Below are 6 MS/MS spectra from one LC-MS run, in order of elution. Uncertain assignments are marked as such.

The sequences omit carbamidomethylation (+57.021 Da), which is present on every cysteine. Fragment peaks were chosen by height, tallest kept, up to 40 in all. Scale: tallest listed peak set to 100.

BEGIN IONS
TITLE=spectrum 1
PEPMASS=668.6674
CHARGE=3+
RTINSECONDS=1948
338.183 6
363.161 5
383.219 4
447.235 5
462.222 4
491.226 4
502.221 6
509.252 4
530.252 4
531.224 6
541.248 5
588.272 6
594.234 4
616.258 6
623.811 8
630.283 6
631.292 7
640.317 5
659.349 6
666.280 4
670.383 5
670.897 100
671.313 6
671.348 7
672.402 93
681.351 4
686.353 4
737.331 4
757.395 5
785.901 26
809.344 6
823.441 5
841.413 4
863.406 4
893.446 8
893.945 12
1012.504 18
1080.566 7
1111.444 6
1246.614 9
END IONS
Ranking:
1) AFSQGGPLPHPATIQPDDR (high, 90%)
Elemental formula: C88H134N26O28; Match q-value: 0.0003; Stretches of unproven order: A1-F2, S3-Q4, G6-L8, P9-H10, P11-I14, P16-R19
Fragment annotation: 502.221 [y4], 630.283 [y5], 1012.504 [y9], 1246.614 [y11], 623.811 [y11++], 757.395 [y14++], 785.901 [y15++], 893.446 [y17++], 491.226 [b5], 671.348 [y12-H2O++], 841.413 [y16-NH3++], 531.224 [b6-NH3], 893.945 [y17++ 13C]

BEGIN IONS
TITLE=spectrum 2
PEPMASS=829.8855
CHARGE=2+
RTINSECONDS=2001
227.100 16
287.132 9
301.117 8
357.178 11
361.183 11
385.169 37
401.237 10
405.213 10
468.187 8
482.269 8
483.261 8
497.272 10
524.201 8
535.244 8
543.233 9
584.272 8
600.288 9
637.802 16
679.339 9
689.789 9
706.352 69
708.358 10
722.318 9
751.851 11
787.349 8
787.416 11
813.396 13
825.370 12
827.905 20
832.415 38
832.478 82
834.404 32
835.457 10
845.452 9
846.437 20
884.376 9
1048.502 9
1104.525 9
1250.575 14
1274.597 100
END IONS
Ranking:
1) TGPEPEDVQPTFADR (high, 90%)
Elemental formula: C71H107N19O27; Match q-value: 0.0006; Stretches of unproven order: T1-E4, P5-E6, D7-V8, P10-F12, A13-R15
Fragment annotation: 361.183 [y3], 706.352 [y6], 834.404 [y7], 1048.502 [y9], 1274.597 [y11], 637.802 [y11++], 385.169 [b4], 825.370 [b8], 357.178 [a4]

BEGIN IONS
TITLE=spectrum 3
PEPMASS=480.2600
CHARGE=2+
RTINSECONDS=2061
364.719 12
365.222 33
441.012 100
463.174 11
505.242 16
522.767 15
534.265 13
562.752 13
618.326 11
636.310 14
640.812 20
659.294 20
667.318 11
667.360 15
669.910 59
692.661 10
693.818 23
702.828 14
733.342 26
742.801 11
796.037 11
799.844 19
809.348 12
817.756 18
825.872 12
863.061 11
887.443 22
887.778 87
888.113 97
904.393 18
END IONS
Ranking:
1) LLDLESNR (high, 90%)
Elemental formula: C40H70N12O15; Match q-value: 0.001; Stretches of unproven order: E5-R8
Fragment annotation: 505.242 [y4], 618.326 [y5], 733.342 [y6]

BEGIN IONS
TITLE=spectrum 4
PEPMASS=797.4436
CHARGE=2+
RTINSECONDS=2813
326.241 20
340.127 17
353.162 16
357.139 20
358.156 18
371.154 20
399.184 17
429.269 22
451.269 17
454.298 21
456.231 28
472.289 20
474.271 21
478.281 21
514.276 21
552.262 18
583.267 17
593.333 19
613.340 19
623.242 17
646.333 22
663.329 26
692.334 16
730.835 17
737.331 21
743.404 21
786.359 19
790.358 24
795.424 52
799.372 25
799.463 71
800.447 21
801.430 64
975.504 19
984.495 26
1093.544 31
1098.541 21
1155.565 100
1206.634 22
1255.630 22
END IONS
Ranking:
1) ILLVGNSGSGTSTIFK (low, 60%)
Fragment annotation: 984.495 [y10], 1098.541 [y11], 1155.565 [y12]

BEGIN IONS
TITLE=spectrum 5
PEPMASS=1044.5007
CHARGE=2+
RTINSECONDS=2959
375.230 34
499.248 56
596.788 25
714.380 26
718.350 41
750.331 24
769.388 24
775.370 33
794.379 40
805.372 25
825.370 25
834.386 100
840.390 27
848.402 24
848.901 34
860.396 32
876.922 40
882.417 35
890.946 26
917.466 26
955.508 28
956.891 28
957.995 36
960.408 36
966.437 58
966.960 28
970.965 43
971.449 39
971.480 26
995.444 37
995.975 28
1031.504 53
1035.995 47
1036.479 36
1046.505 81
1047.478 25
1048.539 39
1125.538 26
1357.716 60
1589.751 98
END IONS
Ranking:
1) AQALDPAGDAFNDQLDASIR (low, 60%)
Fragment annotation: 375.230 [y3], 917.466 [y8], 1031.504 [y9], 1589.751 [y15], 499.248 [b5], 1035.995 [prec-NH3++]

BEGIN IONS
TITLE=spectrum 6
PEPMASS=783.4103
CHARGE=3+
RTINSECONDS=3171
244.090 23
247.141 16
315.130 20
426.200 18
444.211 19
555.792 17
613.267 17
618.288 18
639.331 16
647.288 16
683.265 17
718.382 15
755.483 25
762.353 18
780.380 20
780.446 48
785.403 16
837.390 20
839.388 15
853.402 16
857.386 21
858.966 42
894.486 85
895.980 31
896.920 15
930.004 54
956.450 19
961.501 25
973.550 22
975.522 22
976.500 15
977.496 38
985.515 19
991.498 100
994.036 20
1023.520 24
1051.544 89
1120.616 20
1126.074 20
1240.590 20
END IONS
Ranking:
1) VFDQAATQEEVFLDTRPLIR (high, 90%)
Elemental formula: C105H166N28O33; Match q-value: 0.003; Stretches of unproven order: V1-F2, T7-D14, T15-R20
Fragment annotation: 755.483 [y6], 858.966 [y14++], 894.486 [y15++], 930.004 [y16++], 994.036 [y17++], 1051.544 [y18++], 247.141 [b2], 985.515 [y17-NH3++], 315.130 [internal DQA]

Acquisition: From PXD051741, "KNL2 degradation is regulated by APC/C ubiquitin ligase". The sample under study is from Arabidopsis thaliana. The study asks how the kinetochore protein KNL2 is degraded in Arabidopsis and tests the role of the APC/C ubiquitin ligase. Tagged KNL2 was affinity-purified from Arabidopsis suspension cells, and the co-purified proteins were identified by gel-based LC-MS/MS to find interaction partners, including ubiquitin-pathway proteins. Conditions of this sample: extract: IgG bead affinity purification, in-gel tryptic digest. The protein sample was treated with trypsin for digestion. For these measurements the instrument was maXis.